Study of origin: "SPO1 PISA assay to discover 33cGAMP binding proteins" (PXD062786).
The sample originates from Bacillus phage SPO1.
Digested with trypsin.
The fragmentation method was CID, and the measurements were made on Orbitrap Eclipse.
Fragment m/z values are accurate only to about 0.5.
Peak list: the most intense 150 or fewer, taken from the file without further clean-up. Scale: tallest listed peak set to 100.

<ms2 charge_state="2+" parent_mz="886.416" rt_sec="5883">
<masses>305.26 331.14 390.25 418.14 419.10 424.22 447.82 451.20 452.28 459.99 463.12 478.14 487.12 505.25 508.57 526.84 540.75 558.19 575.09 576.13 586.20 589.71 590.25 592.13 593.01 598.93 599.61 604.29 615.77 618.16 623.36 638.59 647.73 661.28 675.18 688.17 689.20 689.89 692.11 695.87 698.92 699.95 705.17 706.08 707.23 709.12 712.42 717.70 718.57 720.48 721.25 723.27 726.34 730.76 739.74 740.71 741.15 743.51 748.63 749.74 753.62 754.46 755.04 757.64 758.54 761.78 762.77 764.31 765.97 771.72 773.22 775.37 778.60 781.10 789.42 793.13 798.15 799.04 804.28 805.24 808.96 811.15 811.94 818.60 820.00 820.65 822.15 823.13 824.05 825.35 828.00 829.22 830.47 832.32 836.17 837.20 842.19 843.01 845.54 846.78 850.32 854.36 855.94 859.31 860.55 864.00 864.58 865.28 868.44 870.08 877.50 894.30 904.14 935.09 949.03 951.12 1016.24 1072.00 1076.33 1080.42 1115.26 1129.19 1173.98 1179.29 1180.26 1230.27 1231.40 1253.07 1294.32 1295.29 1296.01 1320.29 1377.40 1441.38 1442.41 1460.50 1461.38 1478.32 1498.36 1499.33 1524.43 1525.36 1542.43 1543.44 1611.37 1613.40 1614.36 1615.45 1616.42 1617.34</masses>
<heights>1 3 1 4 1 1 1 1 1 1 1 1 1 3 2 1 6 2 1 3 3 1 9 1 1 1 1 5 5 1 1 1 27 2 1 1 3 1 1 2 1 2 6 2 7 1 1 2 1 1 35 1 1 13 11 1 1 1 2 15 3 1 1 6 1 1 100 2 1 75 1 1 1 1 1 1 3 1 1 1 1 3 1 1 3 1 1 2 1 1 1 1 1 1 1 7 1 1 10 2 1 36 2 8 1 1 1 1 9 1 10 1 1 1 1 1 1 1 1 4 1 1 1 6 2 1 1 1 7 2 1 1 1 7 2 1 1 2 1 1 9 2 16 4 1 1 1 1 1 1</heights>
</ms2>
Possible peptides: {"(tmtpro)-FM(ox)THGGEVDFTPN": "99%"}
Modified residues: a TMTpro tag on the N-terminus and oxidation on M2 | Molecular formula: C72[13C]7H115N17[15N]2O25S | Calculated mass: 1770.8208 Da | Intensity explained: 56% | Cleavages seen: 6 of 12 | Protein match: Gp6.1 (6.1, B6V2N7) | Protein positions: 252-264 | Organism: Bacillus phage | Neutral mass: 1770.817 Da | Order not shown by the fragments: F1-H4, G5-E7, P12-N13
Interpreted peaks:
  762.77 b11-H2O 2+
  771.72 b11 2+
  721.25 b10 2+
  647.73 b9 2+
  1542.43 b11
  877.50 p-H2O 2+
  1524.43 b11-H2O
  590.25 b8 2+
  1294.32 b9
  1441.38 b10
  837.20 b4
  1179.29 b8
  1543.44 b11 isotope
  1080.42 b7
  576.13 y5-NH3
  1442.41 b10 isotope
  1525.36 b11-H2O isotope
  1180.26 b8 isotope
  1295.29 b9 isotope